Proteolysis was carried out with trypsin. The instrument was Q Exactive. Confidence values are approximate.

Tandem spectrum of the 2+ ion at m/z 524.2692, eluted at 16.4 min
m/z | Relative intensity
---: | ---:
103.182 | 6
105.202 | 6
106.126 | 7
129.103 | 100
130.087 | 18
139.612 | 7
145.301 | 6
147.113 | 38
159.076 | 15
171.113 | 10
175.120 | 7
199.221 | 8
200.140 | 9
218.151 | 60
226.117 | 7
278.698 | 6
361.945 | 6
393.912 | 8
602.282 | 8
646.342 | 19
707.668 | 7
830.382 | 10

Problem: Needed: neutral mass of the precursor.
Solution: 1046.524 Da, i.e. (m/z − 1.00728) × 2.

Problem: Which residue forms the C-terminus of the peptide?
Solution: Residue: lysine (K).

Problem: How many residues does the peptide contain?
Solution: 10 amino acid residues.

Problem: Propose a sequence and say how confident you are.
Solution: TGDKAEIDAK [secure]

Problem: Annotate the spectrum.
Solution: {"147.113": "y1", "218.151": "y2", "646.342": "y6", "159.076": "b2", "602.282": "b6", "830.382": "b8", "129.103": "y1-H2O", "130.087": "y1-NH3", "200.140": "y2-H2O"}

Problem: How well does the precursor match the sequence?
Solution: Referenced to the computed m/z of 524.2695, the error is -0.5 ppm.